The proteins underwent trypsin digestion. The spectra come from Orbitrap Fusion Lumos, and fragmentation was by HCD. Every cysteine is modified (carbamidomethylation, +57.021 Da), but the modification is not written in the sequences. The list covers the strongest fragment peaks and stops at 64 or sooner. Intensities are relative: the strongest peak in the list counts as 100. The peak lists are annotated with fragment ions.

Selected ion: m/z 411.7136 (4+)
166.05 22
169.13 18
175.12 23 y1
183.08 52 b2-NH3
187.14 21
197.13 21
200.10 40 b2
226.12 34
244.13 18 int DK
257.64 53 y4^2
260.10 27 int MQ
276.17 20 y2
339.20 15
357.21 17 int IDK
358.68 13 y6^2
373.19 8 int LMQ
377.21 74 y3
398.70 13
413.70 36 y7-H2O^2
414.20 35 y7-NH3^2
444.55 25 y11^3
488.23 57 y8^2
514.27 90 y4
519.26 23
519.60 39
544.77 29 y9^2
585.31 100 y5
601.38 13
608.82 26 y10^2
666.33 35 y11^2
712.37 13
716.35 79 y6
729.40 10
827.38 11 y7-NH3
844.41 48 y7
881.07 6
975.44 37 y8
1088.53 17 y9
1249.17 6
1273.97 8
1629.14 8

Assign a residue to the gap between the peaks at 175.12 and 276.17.
The interval measures 101.05 and matches threonine (T), residue mass 101.05.

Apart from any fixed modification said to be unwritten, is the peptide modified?
No, none to report.

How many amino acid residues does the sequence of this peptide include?
14 amino acid residues.

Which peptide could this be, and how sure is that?
AQIDKLMQMAHTTR
Estimated confidence: 0.99
Lower-ranked matches: none

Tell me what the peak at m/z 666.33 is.
That's y11^2 at m/z 666.33, in other words the last 11 residues (DKLMQMAHTTR), charge 2+.

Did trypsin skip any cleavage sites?
The chain stayed uncut after K5, which makes 1.

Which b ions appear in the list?
b2.